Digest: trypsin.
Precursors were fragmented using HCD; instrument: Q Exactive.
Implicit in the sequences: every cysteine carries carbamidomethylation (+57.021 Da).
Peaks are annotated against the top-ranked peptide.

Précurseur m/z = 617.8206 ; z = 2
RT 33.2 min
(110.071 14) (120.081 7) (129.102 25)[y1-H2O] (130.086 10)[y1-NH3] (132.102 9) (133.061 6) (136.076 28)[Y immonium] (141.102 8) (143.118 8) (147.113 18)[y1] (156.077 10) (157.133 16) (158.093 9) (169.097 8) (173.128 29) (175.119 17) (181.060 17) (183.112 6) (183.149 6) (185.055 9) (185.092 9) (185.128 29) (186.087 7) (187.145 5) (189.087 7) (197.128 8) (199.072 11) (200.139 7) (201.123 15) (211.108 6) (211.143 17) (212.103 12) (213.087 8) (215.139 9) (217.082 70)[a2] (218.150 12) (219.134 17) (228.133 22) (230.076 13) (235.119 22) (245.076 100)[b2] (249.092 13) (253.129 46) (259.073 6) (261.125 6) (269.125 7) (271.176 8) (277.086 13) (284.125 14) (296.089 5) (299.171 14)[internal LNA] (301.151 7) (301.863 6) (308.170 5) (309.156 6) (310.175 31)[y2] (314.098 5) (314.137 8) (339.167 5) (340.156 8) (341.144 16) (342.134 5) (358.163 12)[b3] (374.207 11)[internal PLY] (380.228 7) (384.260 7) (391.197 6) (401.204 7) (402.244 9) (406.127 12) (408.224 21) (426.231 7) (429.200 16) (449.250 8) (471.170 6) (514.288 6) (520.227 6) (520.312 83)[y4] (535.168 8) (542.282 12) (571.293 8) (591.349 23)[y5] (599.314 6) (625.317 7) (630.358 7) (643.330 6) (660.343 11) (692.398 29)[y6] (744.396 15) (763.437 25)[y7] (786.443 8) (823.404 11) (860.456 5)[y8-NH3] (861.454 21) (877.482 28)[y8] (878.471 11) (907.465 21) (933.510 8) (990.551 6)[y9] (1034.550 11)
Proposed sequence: DELNATAPLYK 0.99
Mods: none | Bonds covered: 8 of 10